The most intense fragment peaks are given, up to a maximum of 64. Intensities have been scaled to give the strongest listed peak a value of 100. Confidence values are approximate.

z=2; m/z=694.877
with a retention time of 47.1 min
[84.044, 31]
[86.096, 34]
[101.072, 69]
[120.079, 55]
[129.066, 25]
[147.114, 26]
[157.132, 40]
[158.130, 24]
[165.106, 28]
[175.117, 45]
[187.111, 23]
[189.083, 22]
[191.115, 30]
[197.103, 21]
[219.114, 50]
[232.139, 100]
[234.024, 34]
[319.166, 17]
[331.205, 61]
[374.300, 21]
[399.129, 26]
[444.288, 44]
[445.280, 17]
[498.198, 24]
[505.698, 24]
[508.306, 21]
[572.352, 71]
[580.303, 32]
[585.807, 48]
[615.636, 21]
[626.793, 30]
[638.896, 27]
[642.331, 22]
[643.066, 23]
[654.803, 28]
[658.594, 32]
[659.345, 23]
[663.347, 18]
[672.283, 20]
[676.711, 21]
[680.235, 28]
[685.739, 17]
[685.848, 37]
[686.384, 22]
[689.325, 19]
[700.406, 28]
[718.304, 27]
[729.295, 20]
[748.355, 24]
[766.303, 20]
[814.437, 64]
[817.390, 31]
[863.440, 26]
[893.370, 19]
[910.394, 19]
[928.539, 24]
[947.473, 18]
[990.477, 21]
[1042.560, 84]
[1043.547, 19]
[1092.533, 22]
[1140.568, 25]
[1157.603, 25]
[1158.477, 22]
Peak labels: y1 +R 175.117 | y2 +G 232.139 | y3 +V 331.205 | y4 +I 444.288 | y6 +GA 572.352 | y7 +Q 700.406 | y8 +N 814.437 | y10 +DL 1042.560 | y11 2+ +Q 585.807 | y12 2+ +F 659.345 | b2 +AF 219.114 | b6 689.325 | b7 +Q 817.390 | b11 1157.603 | b6-NH3 672.283 | b11-NH3 1140.568 | a2 191.115 | p-H2O 2+ 685.848 | GA internal 129.066 | Imm-Q-NH3 84.044 | Imm-L/I 86.096 | Imm-F 120.079
Top candidate: AFQDLNQGAIVGR
Posterior probability: 90%
Other possibilities: none close
Molecular formula: C60H97N19O19 | Share of listed intensity explained: 48% | Backbone bonds with an ion: 10 of 12 | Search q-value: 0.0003 | From protein: Succinate-semialdehyde dehydrogenase (Acetylating) (L484_013106, W9RCD5) | Measured neutral mass: 1387.739 Da

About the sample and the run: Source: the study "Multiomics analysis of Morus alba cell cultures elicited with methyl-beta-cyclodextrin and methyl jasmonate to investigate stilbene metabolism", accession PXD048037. The sample derives from Morus alba. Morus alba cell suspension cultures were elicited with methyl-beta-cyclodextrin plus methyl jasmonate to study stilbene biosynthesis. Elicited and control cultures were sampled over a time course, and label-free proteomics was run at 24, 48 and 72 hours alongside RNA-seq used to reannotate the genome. Conditions of this sample: material: suspension culture cells; extract: total protein, phenol extraction, tryptic digest; time: 24 h. The peptides come from proteins digested with trypsin. Setup: 6550 iFunnel Q-TOF LC/MS, CID.